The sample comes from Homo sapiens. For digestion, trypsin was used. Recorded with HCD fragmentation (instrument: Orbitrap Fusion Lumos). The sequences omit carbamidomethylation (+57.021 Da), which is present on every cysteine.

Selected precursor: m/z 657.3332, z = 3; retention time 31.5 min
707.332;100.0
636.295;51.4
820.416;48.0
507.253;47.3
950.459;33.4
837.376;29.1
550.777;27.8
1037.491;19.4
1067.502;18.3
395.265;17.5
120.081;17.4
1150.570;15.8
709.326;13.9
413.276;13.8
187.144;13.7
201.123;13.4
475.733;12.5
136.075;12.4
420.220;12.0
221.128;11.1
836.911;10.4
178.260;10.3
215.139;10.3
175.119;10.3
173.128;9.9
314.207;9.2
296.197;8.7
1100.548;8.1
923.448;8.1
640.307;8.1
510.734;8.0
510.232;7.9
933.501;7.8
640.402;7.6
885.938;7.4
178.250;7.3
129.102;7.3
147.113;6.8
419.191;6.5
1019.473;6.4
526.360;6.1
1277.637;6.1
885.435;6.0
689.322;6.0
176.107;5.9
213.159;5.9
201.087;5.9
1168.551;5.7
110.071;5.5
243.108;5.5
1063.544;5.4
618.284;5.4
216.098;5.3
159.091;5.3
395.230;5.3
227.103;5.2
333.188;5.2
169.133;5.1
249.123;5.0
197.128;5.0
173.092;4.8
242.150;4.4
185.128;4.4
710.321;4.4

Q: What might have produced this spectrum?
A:
1. LSPPPSQSDQLLAESSSAR: 99%

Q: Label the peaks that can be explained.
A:
- 173.09: int AE-CO
- 173.13: a2
- 175.12: y1
- 185.13: int LA
- 201.09: int AE
- 201.12: b2
- 216.10: int SQ
- 242.15: int QL
- 333.19: y3
- 395.23: b4
- 420.22: y4
- 507.25: y5
- 618.28: y6-H2O
- 636.30: y6
- 689.32: y7-H2O
- 707.33: y7
- 820.42: y8
- 836.91: y16^2
- 885.44: y17^2
- 885.94: y17^2 isotope
- 933.50: y9
- 1019.47: b10-H2O
- 1037.49: b10
- 1150.57: b11

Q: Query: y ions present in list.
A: y1, y3, y4, y5, y6, y7, y8, y9, y16 and y17.

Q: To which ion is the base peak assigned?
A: The ion y7 gives the peak at m/z 707.332; it corresponds to the last 7 residues (AESSSAR), charge 1+.